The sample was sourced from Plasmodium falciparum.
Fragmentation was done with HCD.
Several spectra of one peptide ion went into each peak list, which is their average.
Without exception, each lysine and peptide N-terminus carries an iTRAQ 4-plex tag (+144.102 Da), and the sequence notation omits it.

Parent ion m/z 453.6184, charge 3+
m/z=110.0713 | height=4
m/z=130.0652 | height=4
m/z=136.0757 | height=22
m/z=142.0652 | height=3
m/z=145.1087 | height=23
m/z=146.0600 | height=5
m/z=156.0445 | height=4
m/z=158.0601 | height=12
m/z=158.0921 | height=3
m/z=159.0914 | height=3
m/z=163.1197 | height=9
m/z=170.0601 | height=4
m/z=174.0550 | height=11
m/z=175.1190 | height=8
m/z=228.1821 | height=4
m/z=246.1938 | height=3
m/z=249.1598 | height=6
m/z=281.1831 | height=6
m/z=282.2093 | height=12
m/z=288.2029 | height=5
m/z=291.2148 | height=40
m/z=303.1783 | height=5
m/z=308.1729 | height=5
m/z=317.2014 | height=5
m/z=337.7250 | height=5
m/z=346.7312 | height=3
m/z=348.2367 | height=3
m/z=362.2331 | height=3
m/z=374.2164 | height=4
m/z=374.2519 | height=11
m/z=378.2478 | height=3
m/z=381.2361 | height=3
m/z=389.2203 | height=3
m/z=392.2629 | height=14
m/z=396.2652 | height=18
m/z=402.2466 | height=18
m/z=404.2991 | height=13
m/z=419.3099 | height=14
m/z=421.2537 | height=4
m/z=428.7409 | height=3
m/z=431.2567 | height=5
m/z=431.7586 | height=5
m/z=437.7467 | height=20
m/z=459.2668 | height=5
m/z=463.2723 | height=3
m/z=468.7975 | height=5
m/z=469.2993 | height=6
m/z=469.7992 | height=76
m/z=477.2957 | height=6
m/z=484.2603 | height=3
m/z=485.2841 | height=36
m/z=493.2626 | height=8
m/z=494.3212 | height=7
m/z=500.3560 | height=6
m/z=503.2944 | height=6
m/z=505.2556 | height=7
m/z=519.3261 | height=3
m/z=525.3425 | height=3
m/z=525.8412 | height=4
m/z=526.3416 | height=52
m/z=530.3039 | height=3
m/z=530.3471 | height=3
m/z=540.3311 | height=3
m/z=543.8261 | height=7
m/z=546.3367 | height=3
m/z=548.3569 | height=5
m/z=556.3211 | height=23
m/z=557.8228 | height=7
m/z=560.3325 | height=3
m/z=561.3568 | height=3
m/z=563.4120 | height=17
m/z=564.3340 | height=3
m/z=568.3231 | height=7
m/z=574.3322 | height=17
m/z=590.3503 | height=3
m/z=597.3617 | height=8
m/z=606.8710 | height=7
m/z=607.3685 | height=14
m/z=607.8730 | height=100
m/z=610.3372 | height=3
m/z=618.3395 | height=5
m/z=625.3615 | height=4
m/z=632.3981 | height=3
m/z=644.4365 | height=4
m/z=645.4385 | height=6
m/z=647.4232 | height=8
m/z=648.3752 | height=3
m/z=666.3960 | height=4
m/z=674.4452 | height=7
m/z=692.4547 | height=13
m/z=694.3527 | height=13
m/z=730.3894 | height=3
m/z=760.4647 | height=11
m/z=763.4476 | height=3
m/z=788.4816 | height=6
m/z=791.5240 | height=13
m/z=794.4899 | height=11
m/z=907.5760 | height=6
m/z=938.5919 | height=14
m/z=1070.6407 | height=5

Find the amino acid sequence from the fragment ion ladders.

Precursor record: m/z 453.6184 | charge 3+ | neutral mass 1357.833 Da.

y ions read from the C-terminal end; the starting point is water plus a proton (19.018):
y1 291.2148: +272.1970 = K(+144.10)
y2 563.4120: +272.1972 = K(+144.10)
y3 692.4547: +129.0427 = E
y4 791.5240: +99.0693 = V
y5 938.5919: +147.0679 = F
From the final y ion to the whole peptide (MH+): 420.25 = perhaps L/I + Y, after taking off the terminal +144.10 (order unknown)

Reading from the N-terminal end, the b series starts at a proton (1.007):
b1 308.1729: +307.1656 = Y with the terminal +144.10
b2 421.2537: +113.0808 = L/I
b3 568.3231: +147.0694 = F

Spectrum assigned to YIFVEKK (calc. 1357.833 Da). Telling L from I takes more than these masses.

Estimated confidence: secure, 99%
Identified fragments: 291.2148 [y1], 563.4120 [y2], 282.2093 [y2++], 692.4547 [y3], 346.7312 [y3++], 791.5240 [y4], 396.2652 [y4++], 938.5919 [y5], 469.7992 [y5++], 526.3416 [y6++], 308.1729 [b1], 421.2537 [b2], 568.3231 [b3], 674.4452 [y3-H2O], 337.7250 [y3-H2O++], 540.3311 [a3], 648.3752 [int(FVEK)], 136.0757 [imm(Y)], 145.1087 [whole tag]